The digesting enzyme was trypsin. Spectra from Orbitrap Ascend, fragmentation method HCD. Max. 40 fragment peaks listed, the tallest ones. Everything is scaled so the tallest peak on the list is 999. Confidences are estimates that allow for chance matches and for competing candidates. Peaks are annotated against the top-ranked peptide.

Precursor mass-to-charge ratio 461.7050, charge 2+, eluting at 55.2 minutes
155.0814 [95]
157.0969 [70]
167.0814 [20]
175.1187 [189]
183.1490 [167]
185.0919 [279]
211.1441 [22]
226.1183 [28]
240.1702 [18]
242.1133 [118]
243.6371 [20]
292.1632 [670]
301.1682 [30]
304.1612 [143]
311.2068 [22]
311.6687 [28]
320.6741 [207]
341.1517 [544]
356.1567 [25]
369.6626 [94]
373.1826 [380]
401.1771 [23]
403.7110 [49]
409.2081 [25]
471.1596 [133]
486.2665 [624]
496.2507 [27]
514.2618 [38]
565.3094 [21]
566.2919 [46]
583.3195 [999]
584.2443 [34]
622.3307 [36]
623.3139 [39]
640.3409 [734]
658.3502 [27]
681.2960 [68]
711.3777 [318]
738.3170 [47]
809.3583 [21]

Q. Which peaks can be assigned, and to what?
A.
  175.1187 y1
  304.1612 y2
  471.1596 y3
  584.2443 y4
  681.2960 y5
  341.1517 y5^2
  738.3170 y6
  369.6626 y6^2
  809.3583 y7
  185.0919 b2
  242.1133 b3
  373.1826 y3-H3PO4
  486.2665 y4-H3PO4
  243.6371 y4-H3PO4^2
  583.3195 y5-H3PO4
  292.1632 y5-H3PO4^2
  640.3409 y6-H3PO4
  320.6741 y6-H3PO4^2
  711.3777 y7-H3PO4
  167.0814 b2-H2O
  157.0969 a2
  155.0814 internal-GP
  183.1490 internal-PI-CO
  211.1441 internal-PI
  226.1183 internal-AGP

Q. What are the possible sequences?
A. [Acetyl]-AAGPIS[Phospho]ER
Certainty: 0.99

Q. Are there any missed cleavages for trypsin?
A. None.